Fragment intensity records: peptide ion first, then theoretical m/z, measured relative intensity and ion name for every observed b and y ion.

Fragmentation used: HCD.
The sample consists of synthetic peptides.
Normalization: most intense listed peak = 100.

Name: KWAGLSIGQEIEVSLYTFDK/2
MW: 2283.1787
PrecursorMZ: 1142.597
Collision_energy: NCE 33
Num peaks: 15
147.113 52 y(1)
262.140 65 y(2)
409.208 83 y(3)
510.256 100 y(4)
556.324 63 b(5)
643.356 29 b(6)
656.848 16 b(12)²⁺
673.319 63 y(5)
756.440 21 b(7)
786.403 19 y(6)
873.435 97 y(7)
972.504 25 y(8)
1101.546 53 y(9)
1343.673 22 y(11)
1528.753 60 y(13)

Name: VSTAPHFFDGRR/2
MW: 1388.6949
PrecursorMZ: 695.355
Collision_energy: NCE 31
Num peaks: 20
175.119 100 y(1)
187.108 8 b(2)
288.155 12 b(3)
359.193 11 b(4)
388.242 90 y(3)
467.736 10 y(7)²⁺
503.268 21 y(4)
516.262 74 y(8)²⁺
551.781 17 y(9)²⁺
593.304 26 b(6)
602.305 14 y(10)²⁺
645.821 16 y(11)²⁺
650.337 14 y(5)
740.373 20 b(7)
797.405 7 y(6)
887.441 16 b(8)
934.464 7 y(7)
1002.468 48 b(9)
1031.517 15 y(8)
1215.591 20 b(11)

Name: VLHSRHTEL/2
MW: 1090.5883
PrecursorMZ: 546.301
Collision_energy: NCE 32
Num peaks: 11
213.160 6 b(2)
350.219 16 b(3)
416.233 8 b(7)²⁺
440.225 100 y(7)²⁺
480.754 24 b(8)²⁺
496.767 23 y(8)²⁺
593.352 8 b(5)
655.352 5 y(5)
730.411 7 b(6)
742.384 43 y(6)
879.443 63 y(7)

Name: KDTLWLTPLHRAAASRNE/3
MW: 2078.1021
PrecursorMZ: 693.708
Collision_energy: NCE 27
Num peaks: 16
148.060 11 y(1)
244.129 17 b(2)
345.177 6 b(3)
458.261 11 b(4)
506.258 2 y(9)²⁺
611.326 34 y(11)²⁺
644.340 13 b(5)
661.850 52 y(12)²⁺
718.392 72 y(13)²⁺
757.424 4 b(6)
811.432 100 y(14)²⁺
858.472 4 b(7)
867.974 24 y(15)²⁺
909.510 8 b(16)²⁺
918.497 43 y(16)²⁺
976.011 45 y(17)²⁺

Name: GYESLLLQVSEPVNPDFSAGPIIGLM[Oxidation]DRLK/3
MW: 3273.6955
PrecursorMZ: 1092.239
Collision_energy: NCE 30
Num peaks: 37
147.113 2 y(1)
221.092 31 b(2)
350.135 25 b(3)
416.298 28 y(3)
437.167 24 b(4)
481.279 4 y(8)²⁺
531.325 4 y(4)
550.251 43 b(5)
586.347 7 y(10)²⁺
614.858 9 y(11)²⁺
650.376 4 y(12)²⁺
663.335 70 b(6)
678.360 8 y(5)
693.892 4 y(13)²⁺
767.427 11 y(14)²⁺
776.419 37 b(7)
824.940 4 y(15)²⁺
848.466 51 y(7)
873.466 36 y(16)²⁺
904.477 17 b(8)
930.488 23 y(17)²⁺
961.550 18 y(8)
1003.546 24 b(9)
1028.548 100 y(19)²⁺
1090.578 4 b(10)
1093.070 50 y(20)²⁺
1136.586 77 y(21)²⁺
1171.687 17 y(10)
1186.120 42 y(22)²⁺
1228.708 26 y(11)
1250.149 37 y(23)²⁺
1299.745 12 y(12)
1306.691 31 y(24)²⁺
1386.777 16 y(13)
1533.846 14 y(14)
1648.873 3 y(15)
1745.925 22 y(16)

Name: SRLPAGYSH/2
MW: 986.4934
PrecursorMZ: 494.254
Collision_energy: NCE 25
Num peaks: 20
156.077 100 y(1)
243.109 42 y(2)
244.140 7 b(2)
291.672 1 b(6)²⁺
316.145 1 y(6)²⁺
357.224 7 b(3)
372.687 1 y(7)²⁺
373.203 2 b(7)²⁺
406.172 4 y(3)
416.719 5 b(8)²⁺
450.738 1 y(8)²⁺
454.277 1 b(4)
463.194 6 y(4)
525.314 7 b(5)
534.231 2 y(5)
582.336 9 b(6)
631.283 11 y(6)
744.367 7 y(7)
745.399 42 b(7)
832.431 70 b(8)

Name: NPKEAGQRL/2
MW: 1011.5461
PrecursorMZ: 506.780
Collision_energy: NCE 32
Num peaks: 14
132.102 11 y(1)
212.103 5 b(2)
340.198 4 b(3)
401.233 45 y(7)²⁺
416.262 2 y(3)
441.233 7 b(8)²⁺
449.759 91 y(8)²⁺
469.241 5 b(4)
473.283 20 y(4)
540.278 2 b(5)
544.320 49 y(5)
673.363 100 y(6)
801.458 31 y(7)
898.510 7 y(8)

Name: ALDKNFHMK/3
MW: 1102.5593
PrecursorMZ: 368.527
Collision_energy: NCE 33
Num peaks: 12
147.113 100 y(1)
185.128 9 b(2)
208.110 9 y(3)²⁺
278.153 45 y(2)
402.713 16 y(6)²⁺
415.212 39 y(3)
460.226 20 y(7)²⁺
516.768 5 y(8)²⁺
562.281 23 y(4)
676.324 61 y(5)
804.419 14 y(6)
919.445 13 y(7)

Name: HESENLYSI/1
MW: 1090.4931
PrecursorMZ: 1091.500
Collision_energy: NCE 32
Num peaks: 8
267.109 83 b(2)
354.141 21 b(3)
382.197 3 y(3)
483.183 31 b(4)
597.226 58 b(5)
710.310 100 b(6)
873.374 58 b(7)
960.406 19 b(8)

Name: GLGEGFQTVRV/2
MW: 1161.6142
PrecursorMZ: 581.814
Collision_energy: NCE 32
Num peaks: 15
118.086 1 y(1)
171.113 30 b(2)
228.134 22 b(3)
274.187 18 y(2)
301.685 1 y(5)²⁺
357.177 3 b(4)
373.256 10 y(3)
468.251 2 y(8)²⁺
474.303 34 y(4)
523.275 2 b(10)²⁺
602.362 43 y(5)
749.430 24 y(6)
806.452 100 y(7)
935.495 18 y(8)
992.516 100 y(9)

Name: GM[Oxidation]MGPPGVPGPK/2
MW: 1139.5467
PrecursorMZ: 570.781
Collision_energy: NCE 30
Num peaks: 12
147.113 38 y(1)
205.064 64 b(2)
244.166 17 y(2)
301.187 5 y(3)
336.105 8 b(3)
374.721 45 y(8)²⁺
393.126 8 b(4)
398.240 75 y(4)
651.382 31 y(7)
748.435 100 y(8)
805.457 79 y(9)
936.497 59 y(10)

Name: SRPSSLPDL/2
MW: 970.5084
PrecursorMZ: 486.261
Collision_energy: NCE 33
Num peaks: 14
132.102 12 y(1)
244.140 8 b(2)
247.129 8 y(2)
258.132 1 b(5)²⁺
314.674 1 b(6)²⁺
341.193 1 b(3)
344.182 54 y(3)
363.201 2 b(7)²⁺
428.225 1 b(4)
457.266 1 y(4)
515.257 30 b(5)
628.341 100 b(6)
728.383 1 y(7)
840.421 36 b(8)